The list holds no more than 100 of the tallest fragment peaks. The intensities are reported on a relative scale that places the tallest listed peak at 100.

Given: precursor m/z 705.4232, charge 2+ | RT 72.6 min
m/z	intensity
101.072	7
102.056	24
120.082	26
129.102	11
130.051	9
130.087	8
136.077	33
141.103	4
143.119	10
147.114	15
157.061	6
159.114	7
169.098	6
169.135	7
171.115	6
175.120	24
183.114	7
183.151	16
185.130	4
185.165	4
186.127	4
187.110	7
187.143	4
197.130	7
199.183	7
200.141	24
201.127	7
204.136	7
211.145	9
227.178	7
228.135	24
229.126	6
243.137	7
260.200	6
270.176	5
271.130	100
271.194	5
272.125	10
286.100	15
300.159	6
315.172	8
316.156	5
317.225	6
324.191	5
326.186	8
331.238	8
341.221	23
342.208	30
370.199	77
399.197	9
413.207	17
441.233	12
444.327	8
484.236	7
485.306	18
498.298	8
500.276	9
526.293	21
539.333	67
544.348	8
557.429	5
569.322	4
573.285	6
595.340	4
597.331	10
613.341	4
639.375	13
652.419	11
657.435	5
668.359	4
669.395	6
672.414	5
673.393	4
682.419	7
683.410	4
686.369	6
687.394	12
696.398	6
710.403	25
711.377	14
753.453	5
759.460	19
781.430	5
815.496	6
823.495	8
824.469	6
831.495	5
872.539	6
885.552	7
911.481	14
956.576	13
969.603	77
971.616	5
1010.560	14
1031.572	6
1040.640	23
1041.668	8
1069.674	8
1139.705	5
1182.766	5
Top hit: (fo)-LEVAPISDIIAIK
Match probability: 85%
Molecular formula: C65H112N14O20 | Error: +10.0 ppm | Matched intensity: 41% | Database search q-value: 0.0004 | Precursor neutral mass: 1408.832 Da
Peak identities: {"102.056": "imm. E", "129.102": "y1-H2O", "130.087": "y1-NH3", "147.114": "y1", "243.137": "a2", "260.200": "y2", "271.130": "b2", "300.159": "EVA internal", "331.238": "y3", "342.208": "a3", "370.199": "b3", "413.207": "PISD internal", "441.233": "b4", "444.327": "y4", "485.306": "y9++", "526.293": "PISDI internal", "639.375": "PISDII internal", "696.398": "prec-H2O++", "759.460": "y7", "872.539": "y8", "969.603": "y9", "1040.640": "y10", "1139.705": "y11"}

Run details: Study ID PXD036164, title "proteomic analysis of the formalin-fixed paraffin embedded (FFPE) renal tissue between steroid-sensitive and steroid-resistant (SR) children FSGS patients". Organism(s): Homo sapiens. Sample conditions: material: kidney biopsy, formalin-fixed paraffin-embedded; clinical group: focal segmental glomerulosclerosis (children). Peptides were produced with trypsin as the protease. The fragmentation method was HCD, and the measurements were made on Q Exactive HF.